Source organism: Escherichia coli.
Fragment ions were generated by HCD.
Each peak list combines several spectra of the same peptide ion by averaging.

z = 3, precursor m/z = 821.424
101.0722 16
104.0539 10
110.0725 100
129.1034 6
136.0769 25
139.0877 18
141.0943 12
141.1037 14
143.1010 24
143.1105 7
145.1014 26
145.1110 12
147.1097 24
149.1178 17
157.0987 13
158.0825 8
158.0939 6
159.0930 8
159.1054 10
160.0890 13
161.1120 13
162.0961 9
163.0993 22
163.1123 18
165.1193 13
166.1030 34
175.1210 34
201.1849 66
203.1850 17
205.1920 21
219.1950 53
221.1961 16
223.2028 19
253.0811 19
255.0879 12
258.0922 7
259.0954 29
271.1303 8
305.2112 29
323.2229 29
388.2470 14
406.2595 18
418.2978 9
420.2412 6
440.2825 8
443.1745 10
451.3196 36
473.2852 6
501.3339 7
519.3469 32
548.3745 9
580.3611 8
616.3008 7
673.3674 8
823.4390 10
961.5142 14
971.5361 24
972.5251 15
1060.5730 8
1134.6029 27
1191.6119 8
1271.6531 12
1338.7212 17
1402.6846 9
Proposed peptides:
* [iTRAQ8plex]-TIPC[Carbamidomethyl]GQVMHYGQLAEQLGR 99%
Modified residues: an iTRAQ 8-plex tag on the N-terminus and carbamidomethylation on C4
Monoisotopic mass: 2461.2513 Da
Intensity explained: 37%
Backbone bonds with an ion: 11 of 18
Source protein: Methylated-DNA--protein-cysteine methyltransferase (ogt, P0AFH0)
Location: 99-117
Protein's organism: Escherichia coli
Order not shown by the fragments: C4-Q6, G11-L13, A14-E15, Q16-G18
Annotation:
101.0722 16 imm. Q
104.0539 10 imm. M
110.0725 100 imm. H
129.1034 6 ?
136.0769 25 imm. Y
139.0877 18 ?
141.0943 12 ?
141.1037 14 ?
143.1010 24 ?
143.1105 7 ?
145.1014 26 ?
145.1110 12 ?
147.1097 24 ?
149.1178 17 ?
157.0987 13 ?
158.0825 8 ?
158.0939 6 y1-NH3
159.0930 8 ?
159.1054 10 ?
160.0890 13 ?
161.1120 13 ?
162.0961 9 ?
163.0993 22 ?
163.1123 18 ?
165.1193 13 ?
166.1030 34 ?
175.1210 34 y1
201.1849 66 ?
203.1850 17 ?
205.1920 21 ?
219.1950 53 ?
221.1961 16 ?
223.2028 19 ?
253.0811 19 ?
255.0879 12 ?
258.0922 7 ?
259.0954 29 ?
271.1303 8 ?
305.2112 29 intact tag
323.2229 29 ?
388.2470 14 ?
406.2595 18 b1
418.2978 9 ?
420.2412 6 ?
440.2825 8 ?
443.1745 10 int PC[Carbamidomethyl]GQ
451.3196 36 ?
473.2852 6 y4
501.3339 7 b2-H2O
519.3469 32 b2
548.3745 9 ?
580.3611 8 ?
616.3008 7 y16^3
673.3674 8 y6
823.4390 10 ?
961.5142 14 b6
971.5361 24 y9
972.5251 15 y9+i
1060.5730 8 b7
1134.6029 27 y10
1191.6119 8 b8
1271.6531 12 y11
1338.7212 17 ?
1402.6846 9 y12